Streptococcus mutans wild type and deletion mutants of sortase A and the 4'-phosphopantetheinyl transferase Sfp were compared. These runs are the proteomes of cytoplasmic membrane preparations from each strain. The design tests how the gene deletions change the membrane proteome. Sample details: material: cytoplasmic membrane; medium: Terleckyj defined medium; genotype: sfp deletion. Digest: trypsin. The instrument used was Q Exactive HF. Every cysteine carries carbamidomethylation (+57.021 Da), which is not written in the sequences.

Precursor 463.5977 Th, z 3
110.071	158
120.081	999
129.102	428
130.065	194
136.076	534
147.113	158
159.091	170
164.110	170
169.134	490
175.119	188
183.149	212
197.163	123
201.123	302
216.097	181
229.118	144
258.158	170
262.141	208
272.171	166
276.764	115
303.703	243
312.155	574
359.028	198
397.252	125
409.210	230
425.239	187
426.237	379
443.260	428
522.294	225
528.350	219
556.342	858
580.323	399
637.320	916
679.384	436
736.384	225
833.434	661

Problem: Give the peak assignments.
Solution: 147.11 is y1 +K | 262.14 is y2 +D | 409.21 is y3 +F | 522.29 is y4 +I | 637.32 is y5 +D | 736.38 is y6 +V | 833.43 is y7 +P | 443.26 is b4 | 556.34 is b5 +L | 129.10 is y1-H2O | 426.24 is b4-NH3 | 425.24 is b8-H2O^2 | 528.35 is a5 | 201.12 is internal-DI-CO | 216.10 is internal-SQ | 229.12 is internal-DI | 312.16 is internal-PVD | 120.08 is imm F

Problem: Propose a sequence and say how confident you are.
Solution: KVSQLPVDIFDK (0.99)

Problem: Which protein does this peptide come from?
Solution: ABC transporter substrate-binding protein (IGS65_001420, A0AAX1K2Z9), residues 291 to 302.

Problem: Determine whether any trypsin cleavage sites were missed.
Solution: Yes, 1; the enzyme did not cut after K1.

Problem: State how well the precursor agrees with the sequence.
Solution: Theoretical m/z = 463.5976, thus error = +0.1 ppm.

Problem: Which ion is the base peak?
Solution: What appears at m/z 120.081 is imm F, namely the immonium ion of phenylalanine.